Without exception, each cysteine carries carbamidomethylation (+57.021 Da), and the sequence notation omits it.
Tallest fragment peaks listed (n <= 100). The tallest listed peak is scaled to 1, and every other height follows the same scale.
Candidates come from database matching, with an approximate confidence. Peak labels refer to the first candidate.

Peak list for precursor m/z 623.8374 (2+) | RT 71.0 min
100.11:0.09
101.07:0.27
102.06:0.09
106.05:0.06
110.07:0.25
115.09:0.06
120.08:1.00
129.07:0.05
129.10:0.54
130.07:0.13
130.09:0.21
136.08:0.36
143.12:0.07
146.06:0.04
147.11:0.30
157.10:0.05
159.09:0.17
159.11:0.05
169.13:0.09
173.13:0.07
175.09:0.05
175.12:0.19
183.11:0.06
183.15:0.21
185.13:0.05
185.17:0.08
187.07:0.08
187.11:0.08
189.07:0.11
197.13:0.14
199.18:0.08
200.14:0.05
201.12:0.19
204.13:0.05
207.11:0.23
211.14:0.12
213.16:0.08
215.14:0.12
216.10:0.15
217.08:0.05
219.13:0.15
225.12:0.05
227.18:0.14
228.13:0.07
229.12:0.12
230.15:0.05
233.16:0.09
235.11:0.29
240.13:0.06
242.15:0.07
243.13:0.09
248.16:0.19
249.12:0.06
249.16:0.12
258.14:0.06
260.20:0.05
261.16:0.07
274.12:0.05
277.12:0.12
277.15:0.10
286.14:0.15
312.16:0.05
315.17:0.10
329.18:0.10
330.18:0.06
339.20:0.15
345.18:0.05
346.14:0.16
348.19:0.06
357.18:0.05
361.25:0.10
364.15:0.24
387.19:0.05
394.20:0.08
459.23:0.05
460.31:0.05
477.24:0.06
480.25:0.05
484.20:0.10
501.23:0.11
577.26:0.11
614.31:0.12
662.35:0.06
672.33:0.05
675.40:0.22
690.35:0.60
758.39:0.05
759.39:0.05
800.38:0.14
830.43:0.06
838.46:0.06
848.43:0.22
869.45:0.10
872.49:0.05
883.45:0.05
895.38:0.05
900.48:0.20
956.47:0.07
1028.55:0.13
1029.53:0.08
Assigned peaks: {"imm(Q)": 101.07, "imm(E)": 102.06, "y_1": 106.05, "imm(F)": 120.08, "y_2-18": 201.12, "y_2": 219.13, "y_3-18": 329.18, "PIQ internal": 339.20, "b_7^2": 394.20, "b_5": 577.26, "a_6": 662.35, "b_6-18": 672.33, "b_6": 690.35, "a_8": 872.49, "b_8-17": 883.45, "b_8": 900.48, "b_9": 1028.55}
Call: KFGEDLPIQLS - 99%
Modifications: none
Precursor error: -0.2 ppm
Matched intensity: 27%
Protein match: Exonuclease 3'-5' domain-containing protein 2 (EXD2, Q9NVH0)
Position in protein: 611-621
Organism: Homo sapiens
Measured neutral mass: 1245.660 Da
Residues the ladder does not order: K1-D5

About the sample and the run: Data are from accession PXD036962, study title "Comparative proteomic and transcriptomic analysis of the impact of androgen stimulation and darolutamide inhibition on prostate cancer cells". Sample: Homo sapiens. The sample: strain: VCaP; material: prostate cancer cell line. Proteolytic enzyme: trypsin. The measurements used Q Exactive Plus as the mass spectrometer and HCD for fragmentation.